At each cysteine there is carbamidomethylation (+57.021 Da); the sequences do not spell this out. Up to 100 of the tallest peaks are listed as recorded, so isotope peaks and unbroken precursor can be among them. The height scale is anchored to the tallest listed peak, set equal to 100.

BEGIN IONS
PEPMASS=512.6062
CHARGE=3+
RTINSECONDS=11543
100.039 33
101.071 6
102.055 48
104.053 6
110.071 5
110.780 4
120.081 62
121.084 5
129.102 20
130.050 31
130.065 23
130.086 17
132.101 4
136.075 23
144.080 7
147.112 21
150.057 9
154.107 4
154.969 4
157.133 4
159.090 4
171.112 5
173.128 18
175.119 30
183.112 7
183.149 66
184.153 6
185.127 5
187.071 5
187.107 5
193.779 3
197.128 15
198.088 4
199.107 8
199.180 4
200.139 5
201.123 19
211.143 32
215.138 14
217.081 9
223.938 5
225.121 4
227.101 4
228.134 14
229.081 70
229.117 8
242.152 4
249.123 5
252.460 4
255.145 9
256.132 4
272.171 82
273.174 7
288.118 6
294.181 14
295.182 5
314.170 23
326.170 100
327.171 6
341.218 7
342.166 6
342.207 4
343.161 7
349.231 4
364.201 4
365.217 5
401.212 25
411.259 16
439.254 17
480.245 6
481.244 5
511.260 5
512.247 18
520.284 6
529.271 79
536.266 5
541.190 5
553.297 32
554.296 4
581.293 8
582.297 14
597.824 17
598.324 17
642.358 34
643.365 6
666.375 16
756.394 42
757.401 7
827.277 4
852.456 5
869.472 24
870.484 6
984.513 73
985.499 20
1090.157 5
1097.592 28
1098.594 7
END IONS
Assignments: {"175.119": "y1 +R", "272.171": "y2 +P", "401.212": "y3 +E", "529.271": "y4 +Q", "642.358": "y5 +I", "756.394": "y6 +N", "869.472": "y7 +I", "984.513": "y8 +D", "1097.592": "y9 +L", "597.824": "y10++ +P", "100.039": "b1 +[+42.0106]-G", "229.081": "b2 +E", "342.166": "b3 +L", "255.145": "y2-NH3", "511.260": "y4-H2O", "256.132": "y4-H2O++", "852.456": "y7-NH3", "314.170": "a3", "326.170": "int. PLD", "341.218": "int. INI", "343.161": "int. DIN", "439.254": "int. LPLD", "553.297": "int. PLDIN", "101.071": "Imm-Q", "102.055": "Imm-E", "273.174": "y2 13C", "327.171": "int. PLD 13C", "554.296": "int. PLDIN 13C", "598.324": "y10++ 13C", "643.365": "y5 13C", "757.401": "y6 13C", "1098.594": "y9 13C"}
Peptide: [+42.0106]-GELPLDINIQEPR
Match confidence: very high, 99%
Could also be: none
Calculated mass: 1534.7991 Da; Error: -1.5 ppm; Matched intensity: 55%; Precursor neutral mass: 1534.797 Da; Stretches of unproven order: none

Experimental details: Biological source: Homo sapiens. Experimental condition: material: colorectal tissue, microdissected cells (FFPE); clinical group: adenoma. Protease for the digest: trypsin. The fragmentation method was HCD.